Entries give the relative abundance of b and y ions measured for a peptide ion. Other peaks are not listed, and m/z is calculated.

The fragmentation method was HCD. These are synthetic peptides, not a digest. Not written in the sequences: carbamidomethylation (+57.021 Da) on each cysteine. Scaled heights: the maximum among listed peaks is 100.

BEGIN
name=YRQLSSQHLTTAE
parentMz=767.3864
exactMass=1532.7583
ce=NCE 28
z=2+
#m/z (Th) | Rel. Int. | assignment
148.060 | 8.6 | y1
219.098 | 13.4 | y2
421.193 | 18.2 | y4
500.752 | 98.5 | b8²⁺
534.277 | 11.2 | y5
557.294 | 93.0 | b9²⁺
561.314 | 5.2 | b4
607.817 | 100.0 | b10²⁺
648.346 | 7.4 | b5
658.341 | 60.8 | b11²⁺
671.336 | 18.1 | y6
693.860 | 53.8 | b12²⁺
735.378 | 5.9 | b6
863.437 | 36.5 | b7
886.427 | 5.9 | y8
973.458 | 7.0 | y9
1000.496 | 44.0 | b8
1113.580 | 34.9 | b9
1214.601 | 11.3 | y11
1214.628 | 11.3 | b10
END

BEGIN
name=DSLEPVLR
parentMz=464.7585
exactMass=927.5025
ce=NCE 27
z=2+
#m/z (Th) | Rel. Int. | assignment
175.119 | 3.9 | y1
203.066 | 10.6 | b2
242.666 | 9.4 | y4²⁺
288.203 | 2.1 | y2
307.187 | 0.2 | y5²⁺
316.150 | 7.3 | b3
363.729 | 1.5 | y6²⁺
387.271 | 1.4 | y3
407.245 | 0.3 | y7²⁺
445.193 | 5.2 | b4
484.324 | 100.0 | y4
542.246 | 0.1 | b5
613.367 | 32.2 | y5
726.451 | 12.9 | y6
813.483 | 0.2 | y7
END

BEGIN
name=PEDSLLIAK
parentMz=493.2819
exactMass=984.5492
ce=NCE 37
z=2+
#m/z (Th) | Rel. Int. | assignment
147.113 | 70.2 | y1
218.150 | 100.0 | y2
227.103 | 46.2 | b2
331.234 | 45.3 | y3
342.130 | 93.8 | b3
429.162 | 31.5 | b4
444.318 | 16.2 | y4
542.246 | 51.9 | b5
557.402 | 5.5 | y5
644.434 | 10.1 | y6
655.330 | 34.9 | b6
759.461 | 23.0 | y7
768.414 | 1.4 | b7
888.504 | 24.1 | y8
END

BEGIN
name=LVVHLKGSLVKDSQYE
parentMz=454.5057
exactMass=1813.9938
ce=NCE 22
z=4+
#m/z (Th) | Rel. Int. | assignment
148.060 | 100.0 | y1
213.160 | 20.8 | b2
311.124 | 33.6 | y2
312.228 | 2.1 | b3
345.737 | 1.4 | b6²⁺
349.562 | 1.4 | b10³⁺
417.763 | 2.0 | b8²⁺
430.603 | 2.2 | b12³⁺
449.287 | 3.0 | b4
459.614 | 7.7 | b13³⁺
474.305 | 12.1 | b9²⁺
501.932 | 0.7 | y13³⁺
502.300 | 48.7 | b14³⁺
523.840 | 16.0 | b10²⁺
534.954 | 7.2 | y14³⁺
556.654 | 18.6 | b15³⁺
562.371 | 2.1 | b5
567.977 | 2.7 | y15³⁺
587.887 | 1.3 | b11²⁺
645.401 | 3.6 | b12²⁺
688.917 | 3.5 | b13²⁺
690.466 | 1.6 | b6
752.946 | 37.9 | b14²⁺
834.520 | 2.8 | b8
1046.672 | 1.4 | b10
END

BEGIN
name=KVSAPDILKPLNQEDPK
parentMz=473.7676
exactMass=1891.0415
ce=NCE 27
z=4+
#m/z (Th) | Rel. Int. | assignment
147.113 | 6.9 | y1
228.171 | 2.9 | b2
242.150 | 4.1 | b5²⁺
244.166 | 100.0 | y2
299.663 | 2.6 | b6²⁺
308.650 | 0.6 | y5²⁺
315.203 | 2.4 | b3
356.205 | 1.5 | b7²⁺
359.193 | 4.3 | y3
365.672 | 0.4 | y6²⁺
386.240 | 42.0 | b4
388.245 | 0.7 | b11³⁺
412.747 | 0.8 | b8²⁺
426.259 | 1.0 | b12³⁺
432.250 | 0.2 | y11³⁺
468.945 | 0.6 | b13³⁺
470.740 | 5.5 | y8²⁺
476.795 | 0.3 | b9²⁺
483.293 | 0.8 | b5
488.235 | 9.4 | y4
502.944 | 2.5 | y13³⁺
525.321 | 2.6 | b10²⁺
534.788 | 8.8 | y9²⁺
581.863 | 9.4 | b11²⁺
591.330 | 14.6 | y10²⁺
598.320 | 65.1 | b6
616.294 | 7.1 | y5
638.885 | 4.1 | b12²⁺
647.872 | 7.8 | y11²⁺
702.914 | 2.6 | b13²⁺
705.385 | 7.6 | y12²⁺
711.404 | 13.9 | b7
730.337 | 2.1 | y6
753.912 | 0.9 | y13²⁺
789.430 | 1.1 | y14²⁺
824.488 | 5.6 | b8
824.949 | 0.3 | b15²⁺
843.421 | 0.5 | y7
940.473 | 18.4 | y8
952.583 | 1.6 | b9
1068.568 | 0.8 | y9
END

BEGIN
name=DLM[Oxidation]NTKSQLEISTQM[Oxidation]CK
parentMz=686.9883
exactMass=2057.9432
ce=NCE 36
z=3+
#m/z (Th) | Rel. Int. | assignment
147.113 | 7.4 | y1
229.118 | 26.1 | b2
307.143 | 41.3 | y2
376.154 | 11.3 | b3
454.179 | 37.9 | y3
582.237 | 14.4 | y4
591.244 | 18.6 | b5
683.285 | 33.4 | y5
770.317 | 100.0 | y6
785.384 | 4.0 | y13²⁺
806.371 | 6.7 | b7
883.401 | 46.0 | y7
934.430 | 25.7 | b8
1012.444 | 17.4 | y8
1047.514 | 6.0 | b9
1125.528 | 4.8 | y9
END

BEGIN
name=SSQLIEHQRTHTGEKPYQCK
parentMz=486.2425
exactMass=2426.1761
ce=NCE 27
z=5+
#m/z (Th) | Rel. Int. | assignment
147.113 | 6.8 | y1
175.071 | 64.4 | b2
303.130 | 6.0 | b3
307.143 | 6.6 | y2
348.163 | 49.8 | y5²⁺
412.210 | 5.2 | y6²⁺
416.214 | 4.9 | b4
435.202 | 8.4 | y3
462.233 | 8.6 | b8²⁺
502.249 | 10.1 | y12³⁺
505.242 | 9.5 | y8²⁺
529.298 | 3.8 | b5
544.935 | 25.6 | y13³⁺
555.766 | 43.8 | y9²⁺
590.622 | 49.3 | y14³⁺
598.265 | 10.3 | y4
624.296 | 6.2 | y10²⁺
633.636 | 84.0 | y15³⁺
659.337 | 10.2 | b11²⁺
671.330 | 100.0 | y16³⁺
695.318 | 40.1 | y5
709.025 | 79.1 | y17³⁺
816.899 | 5.8 | y13²⁺
END

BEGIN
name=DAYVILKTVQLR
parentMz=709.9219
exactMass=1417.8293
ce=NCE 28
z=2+
#m/z (Th) | Rel. Int. | assignment
175.119 | 8.6 | y1
187.071 | 6.2 | b2
288.203 | 4.1 | y2
350.135 | 100.0 | b3
372.740 | 3.6 | y6²⁺
416.262 | 7.8 | y3
429.282 | 5.2 | y7²⁺
449.203 | 88.6 | b4
485.824 | 24.8 | y8²⁺
515.330 | 13.5 | y4
535.358 | 33.8 | y9²⁺
562.287 | 37.4 | b5
616.378 | 55.6 | y5
616.890 | 30.0 | y10²⁺
652.408 | 17.3 | y11²⁺
675.371 | 10.5 | b6
744.473 | 70.0 | y6
803.466 | 0.9 | b7
857.557 | 71.2 | y7
904.514 | 3.3 | b8
970.641 | 56.7 | y8
1003.582 | 0.7 | b9
1069.709 | 14.6 | y9
1232.772 | 2.1 | y10
1244.725 | 0.9 | b11
END

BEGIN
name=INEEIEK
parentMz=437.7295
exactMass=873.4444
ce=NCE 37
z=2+
#m/z (Th) | Rel. Int. | assignment
147.113 | 81.7 | y1
228.134 | 27.5 | b2
276.155 | 100.0 | y2
357.177 | 8.4 | b3
389.239 | 81.7 | y3
486.219 | 23.7 | b4
518.282 | 34.2 | y4
647.325 | 35.6 | y5
761.368 | 61.0 | y6
END

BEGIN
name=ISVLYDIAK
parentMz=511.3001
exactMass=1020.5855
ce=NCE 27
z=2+
#m/z (Th) | Rel. Int. | assignment
147.113 | 5.4 | y1
201.123 | 94.7 | b2
218.150 | 10.3 | y2
300.192 | 25.1 | b3
305.166 | 0.3 | y5²⁺
331.234 | 13.3 | y3
361.708 | 2.4 | y6²⁺
411.242 | 13.9 | y7²⁺
413.276 | 4.4 | b4
446.261 | 13.1 | y4
454.758 | 1.6 | y8²⁺
609.324 | 73.9 | y5
691.366 | 2.2 | b6
722.408 | 89.2 | y6
804.450 | 0.2 | b7
821.477 | 89.6 | y7
908.509 | 100.0 | y8
END

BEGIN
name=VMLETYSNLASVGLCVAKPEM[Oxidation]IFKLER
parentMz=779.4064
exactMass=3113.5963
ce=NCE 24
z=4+
#m/z (Th) | Rel. Int. | assignment
175.119 | 14.9 | y1
231.116 | 100.0 | b2
344.200 | 36.6 | b3
473.243 | 27.8 | b4
574.291 | 10.3 | b5
602.992 | 11.9 | y15³⁺
636.014 | 8.7 | y16³⁺
665.025 | 11.5 | y17³⁺
688.704 | 28.3 | y18³⁺
689.382 | 44.6 | y11²⁺
726.399 | 24.9 | y19³⁺
764.413 | 20.5 | y20³⁺
793.424 | 54.8 | y21³⁺
818.931 | 18.2 | y13²⁺
847.778 | 50.9 | y22³⁺
875.473 | 14.8 | y14²⁺
881.461 | 56.6 | y23³⁺
903.984 | 44.8 | y15²⁺
924.475 | 47.0 | y24³⁺
962.170 | 45.4 | y25³⁺
997.034 | 26.8 | y17²⁺
1032.553 | 34.0 | y18²⁺
1189.632 | 12.4 | y21²⁺
END

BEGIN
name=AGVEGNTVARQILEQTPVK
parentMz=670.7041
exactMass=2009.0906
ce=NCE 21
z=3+
#m/z (Th) | Rel. Int. | assignment
147.113 | 9.4 | y1
228.134 | 22.2 | b3
343.234 | 4.4 | y3
357.177 | 19.3 | b4
542.281 | 20.2 | b11²⁺
598.823 | 20.4 | b12²⁺
641.878 | 18.9 | y11²⁺
655.365 | 9.9 | b13²⁺
691.412 | 16.2 | y12²⁺
701.383 | 16.0 | y6
741.936 | 15.9 | y13²⁺
798.957 | 15.7 | y14²⁺
814.467 | 37.0 | y7
827.468 | 94.8 | y15²⁺
882.966 | 11.9 | b17²⁺
891.989 | 100.0 | y16²⁺
941.523 | 8.0 | y17²⁺
970.034 | 6.2 | y18²⁺
END